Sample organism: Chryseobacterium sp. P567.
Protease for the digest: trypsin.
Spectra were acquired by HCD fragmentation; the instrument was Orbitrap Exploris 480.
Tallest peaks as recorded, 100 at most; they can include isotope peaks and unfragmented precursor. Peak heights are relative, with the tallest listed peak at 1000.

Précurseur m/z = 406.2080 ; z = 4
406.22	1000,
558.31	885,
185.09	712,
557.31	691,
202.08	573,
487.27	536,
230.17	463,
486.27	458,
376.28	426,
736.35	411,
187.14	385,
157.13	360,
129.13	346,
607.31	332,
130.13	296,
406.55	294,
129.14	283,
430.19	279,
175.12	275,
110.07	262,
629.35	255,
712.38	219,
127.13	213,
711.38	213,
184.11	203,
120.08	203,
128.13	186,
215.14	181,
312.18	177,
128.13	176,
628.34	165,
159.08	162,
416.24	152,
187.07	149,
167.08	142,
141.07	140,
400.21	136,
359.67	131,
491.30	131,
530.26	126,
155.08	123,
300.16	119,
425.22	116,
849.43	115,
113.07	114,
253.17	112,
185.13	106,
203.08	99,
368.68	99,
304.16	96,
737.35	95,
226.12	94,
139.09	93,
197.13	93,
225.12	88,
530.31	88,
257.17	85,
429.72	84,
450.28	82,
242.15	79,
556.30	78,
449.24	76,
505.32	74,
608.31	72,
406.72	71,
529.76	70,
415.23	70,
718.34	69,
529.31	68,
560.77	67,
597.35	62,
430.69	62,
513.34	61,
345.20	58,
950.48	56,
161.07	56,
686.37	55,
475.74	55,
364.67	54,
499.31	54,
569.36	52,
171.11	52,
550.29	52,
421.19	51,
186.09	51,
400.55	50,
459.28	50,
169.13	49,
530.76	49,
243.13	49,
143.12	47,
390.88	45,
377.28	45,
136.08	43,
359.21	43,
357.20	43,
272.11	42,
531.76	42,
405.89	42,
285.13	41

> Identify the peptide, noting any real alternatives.
1) ALGELGMTLEGTHHR, 0.99

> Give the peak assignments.
175.12 = y(1) +R, 312.18 = y(2) +H, 449.24 = y(3) +H, 225.12 = y(3)²⁺, 550.29 = y(4) +T, 607.31 = y(5) +G, 304.16 = y(5)²⁺, 736.35 = y(6) +E, 368.68 = y(6)²⁺, 849.43 = y(7) +L, 425.22 = y(7)²⁺, 950.48 = y(8) +T, 475.74 = y(8)²⁺, 185.13 = b(2) +AL, 242.15 = b(3) +G, 718.34 = y(6)-H2O, 359.67 = y(6)-H2O²⁺, 560.77 = y(10)-H2O²⁺, 157.13 = a(2), 300.16 = int LGE, 110.07 = imm H, 127.13 = tag reporter, 128.13 = tag reporter, 128.13 = tag reporter, 129.13 = tag reporter, 129.14 = tag reporter, 130.13 = tag reporter, 608.31 = y(5)+i, 737.35 = y(6)+i